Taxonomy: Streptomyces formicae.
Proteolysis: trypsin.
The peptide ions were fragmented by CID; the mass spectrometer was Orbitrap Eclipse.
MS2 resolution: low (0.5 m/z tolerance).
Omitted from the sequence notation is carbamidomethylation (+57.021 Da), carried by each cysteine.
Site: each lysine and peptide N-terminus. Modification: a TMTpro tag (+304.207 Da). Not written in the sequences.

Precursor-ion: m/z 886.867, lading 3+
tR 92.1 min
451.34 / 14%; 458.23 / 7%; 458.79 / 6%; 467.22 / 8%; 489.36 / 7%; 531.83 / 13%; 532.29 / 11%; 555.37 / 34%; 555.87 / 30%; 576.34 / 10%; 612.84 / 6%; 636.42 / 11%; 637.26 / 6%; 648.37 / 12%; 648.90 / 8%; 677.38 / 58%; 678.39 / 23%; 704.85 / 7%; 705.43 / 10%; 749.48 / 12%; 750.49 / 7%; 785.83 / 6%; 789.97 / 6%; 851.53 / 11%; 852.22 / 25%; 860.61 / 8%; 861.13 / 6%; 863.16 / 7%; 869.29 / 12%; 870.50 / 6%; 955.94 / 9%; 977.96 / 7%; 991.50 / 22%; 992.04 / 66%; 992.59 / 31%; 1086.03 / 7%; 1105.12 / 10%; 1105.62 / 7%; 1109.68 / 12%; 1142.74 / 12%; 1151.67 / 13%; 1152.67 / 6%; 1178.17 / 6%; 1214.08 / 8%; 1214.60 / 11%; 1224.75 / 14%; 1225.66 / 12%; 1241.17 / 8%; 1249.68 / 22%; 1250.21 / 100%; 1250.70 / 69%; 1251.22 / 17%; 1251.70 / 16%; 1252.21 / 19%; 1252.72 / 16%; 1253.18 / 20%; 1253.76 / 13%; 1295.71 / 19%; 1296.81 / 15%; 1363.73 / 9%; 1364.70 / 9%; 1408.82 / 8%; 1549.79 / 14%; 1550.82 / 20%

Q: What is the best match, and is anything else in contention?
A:
- ALFLTTEAVIADKPEK: very strong, 99%

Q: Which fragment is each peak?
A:
451.34	y1+
489.36	b2+
555.37	y4++
576.34	b8++
612.84	y5++
636.42	b3+
648.37	y6++
677.38	y3+
678.39	y3+ isotope
704.85	y7++
749.48	b4+
750.49	b4+ isotope
789.97	y9++
955.94	y12++
992.04	b13++
1105.12	b15++
1109.68	y4+
1151.67	b8+
1152.67	b8+ isotope
1224.75	y5+
1225.66	y5+ isotope
1250.70	b9+
1295.71	y6+
1296.81	y6+ isotope
1363.73	b10+
1364.70	b10+ isotope
1408.82	y7+
1549.79	b12+

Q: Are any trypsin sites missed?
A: Missed cleavages: none.

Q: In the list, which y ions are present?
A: y1, y3, y4, y5, y6, y7, y9 and y12.

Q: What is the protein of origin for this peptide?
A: Chaperonin GroEL (groL, A0ABY3WTB7), residues 509 to 524 (not unique: other genes encoding it, 1).